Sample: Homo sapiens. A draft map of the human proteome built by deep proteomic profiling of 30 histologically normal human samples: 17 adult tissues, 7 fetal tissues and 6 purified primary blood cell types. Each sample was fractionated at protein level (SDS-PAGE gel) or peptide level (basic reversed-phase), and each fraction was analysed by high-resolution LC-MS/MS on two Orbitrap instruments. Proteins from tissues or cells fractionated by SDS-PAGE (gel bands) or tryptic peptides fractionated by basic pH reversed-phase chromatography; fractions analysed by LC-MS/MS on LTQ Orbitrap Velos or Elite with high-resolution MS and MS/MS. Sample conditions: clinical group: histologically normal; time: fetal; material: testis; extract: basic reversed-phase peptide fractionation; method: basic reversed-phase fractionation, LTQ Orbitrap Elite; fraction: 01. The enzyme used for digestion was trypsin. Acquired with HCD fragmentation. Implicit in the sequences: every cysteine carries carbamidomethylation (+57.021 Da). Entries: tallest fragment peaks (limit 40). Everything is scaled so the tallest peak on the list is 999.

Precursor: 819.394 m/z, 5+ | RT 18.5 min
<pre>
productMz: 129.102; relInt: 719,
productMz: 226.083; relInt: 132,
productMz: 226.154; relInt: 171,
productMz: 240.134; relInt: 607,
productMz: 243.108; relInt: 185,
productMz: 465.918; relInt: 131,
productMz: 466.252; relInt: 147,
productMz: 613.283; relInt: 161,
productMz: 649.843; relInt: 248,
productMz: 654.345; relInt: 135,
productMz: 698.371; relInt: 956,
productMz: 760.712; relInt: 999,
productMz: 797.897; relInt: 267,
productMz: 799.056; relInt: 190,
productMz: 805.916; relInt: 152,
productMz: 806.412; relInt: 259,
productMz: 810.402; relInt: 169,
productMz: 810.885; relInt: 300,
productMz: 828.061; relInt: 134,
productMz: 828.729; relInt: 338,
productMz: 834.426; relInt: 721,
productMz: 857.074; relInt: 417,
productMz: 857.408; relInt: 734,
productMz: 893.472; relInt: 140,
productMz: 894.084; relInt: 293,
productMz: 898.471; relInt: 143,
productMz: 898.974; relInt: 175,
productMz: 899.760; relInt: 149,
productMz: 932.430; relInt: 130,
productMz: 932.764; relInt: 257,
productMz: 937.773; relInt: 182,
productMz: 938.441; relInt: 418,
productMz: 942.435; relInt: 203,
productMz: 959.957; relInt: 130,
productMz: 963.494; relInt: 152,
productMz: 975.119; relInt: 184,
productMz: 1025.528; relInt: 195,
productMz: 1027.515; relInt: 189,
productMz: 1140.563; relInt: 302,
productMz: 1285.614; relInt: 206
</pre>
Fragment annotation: 760.712 (y21+++); 698.371 (y13++); 834.426 (y16++); 240.134 (b2-H2O); 1140.563 (y21++); 806.412 (y15++ isotope); 649.843 (y12++); 1025.528 (b9); 799.056 (y22+++); 1027.515 (y19++); 243.108 (internal-NQ); 937.773 (y26+++); 898.974 (y17++ isotope); 226.154 (internal-KP); 613.283 (internal-PEEEK); 805.916 (y15++); 466.252 (y13+++ isotope); 898.471 (y17++); 893.472 (b8-H2O); 654.345 (internal-PKEVAE); 828.061 (b22+++); 465.918 (y13+++)
Candidate peptides:
1. EKPKEVAENQQNQSSDPEEEKGSQPPPAAESQSSLRR picked at isotope +1 [very low, 20%]
2. EKPKEVAENQQN[+0.9840]QSSDPEEEKGSQPPPAAESQSSLRR [very low, 20%]
3. EKPKEVAENQQNQ[+0.9840]SSDPEEEKGSQPPPAAESQSSLRR [very low, 15%]
4. EKPKEVAENQQ[+0.9840]NQSSDPEEEKGSQPPPAAESQSSLRR [very low, 15%]
Measured neutral mass: 4091.934 Da (M+1 peak)